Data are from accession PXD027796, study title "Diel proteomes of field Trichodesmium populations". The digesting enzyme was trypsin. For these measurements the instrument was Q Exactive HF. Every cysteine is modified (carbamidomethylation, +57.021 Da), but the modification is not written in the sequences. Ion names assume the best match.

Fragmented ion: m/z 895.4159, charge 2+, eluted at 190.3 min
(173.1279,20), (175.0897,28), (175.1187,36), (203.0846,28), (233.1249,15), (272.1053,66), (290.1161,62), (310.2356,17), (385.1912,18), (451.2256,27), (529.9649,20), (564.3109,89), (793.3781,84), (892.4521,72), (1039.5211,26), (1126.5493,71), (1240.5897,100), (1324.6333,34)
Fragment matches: 1240.5897 = y(10)+; 564.3109 = y(4)+; 793.3781 = y(6)+; 892.4521 = y(7)+; 1126.5493 = y(9)+; 272.1053 = b(3)-H2O+; 290.1161 = b(3)+; 175.1187 = y(1)+; 203.0846 = b(2)+; 175.0897 = a(2)+; 451.2256 = y(3)+; 1039.5211 = y(8)+; 385.1912 = b(4)-H2O+
Suggested sequence: AMSIM[Oxidation]NSFVNDIFER (firm)
Molecular formula: C77H120N20O25S2
Error: -0.1 ppm
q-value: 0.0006
Order not shown by the fragments: A1-M2, I4-M5, N10-D11, F13-E14